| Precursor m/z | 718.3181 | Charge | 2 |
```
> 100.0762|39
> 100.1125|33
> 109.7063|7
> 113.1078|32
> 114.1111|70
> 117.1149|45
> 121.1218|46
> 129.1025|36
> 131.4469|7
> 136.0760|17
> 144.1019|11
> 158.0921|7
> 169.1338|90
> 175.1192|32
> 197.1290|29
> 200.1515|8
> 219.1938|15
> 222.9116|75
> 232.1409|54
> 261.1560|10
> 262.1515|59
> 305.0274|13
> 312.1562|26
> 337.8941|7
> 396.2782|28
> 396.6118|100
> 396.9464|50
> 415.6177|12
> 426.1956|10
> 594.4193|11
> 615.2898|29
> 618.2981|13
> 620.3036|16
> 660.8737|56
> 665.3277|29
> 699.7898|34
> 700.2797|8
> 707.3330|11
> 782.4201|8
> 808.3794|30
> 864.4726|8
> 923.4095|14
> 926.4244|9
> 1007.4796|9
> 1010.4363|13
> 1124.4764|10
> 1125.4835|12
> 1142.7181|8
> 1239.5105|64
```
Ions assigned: 175.1192 y1; 232.1409 y2; 620.3036 y6; 707.3330 y7; 808.3794 y8; 923.4095 y9; 1010.4363 y10; 1124.4764 y11; 1239.5105 y12; 197.1290 b2; 312.1562 b3; 426.1956 b4; 158.0921 y1-NH3; 169.1338 a2; 1125.4835 y11 isotope
Best candidate: PVDNSDTSSSVDGR
Match probability: 99%
Modifications: none; Elemental formula: C55H90N18O27; Calculated mass: 1434.6223 Da; Explained intensity: 31%; Cleavages seen: 9 of 13; From protein: PHD finger protein 14 (PHF14, O94880); Order not fixed by the main ion series: P1-V2, S9-D12

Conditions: The sample was sourced from Homo sapiens. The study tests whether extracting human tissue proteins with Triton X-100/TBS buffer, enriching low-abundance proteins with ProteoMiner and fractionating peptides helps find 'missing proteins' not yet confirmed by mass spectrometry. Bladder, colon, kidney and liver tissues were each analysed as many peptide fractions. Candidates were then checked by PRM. Conditions of this sample: material: kidney tissue; method: LC-MS/MS, Q Exactive HF. Fragment ions were generated by HCD.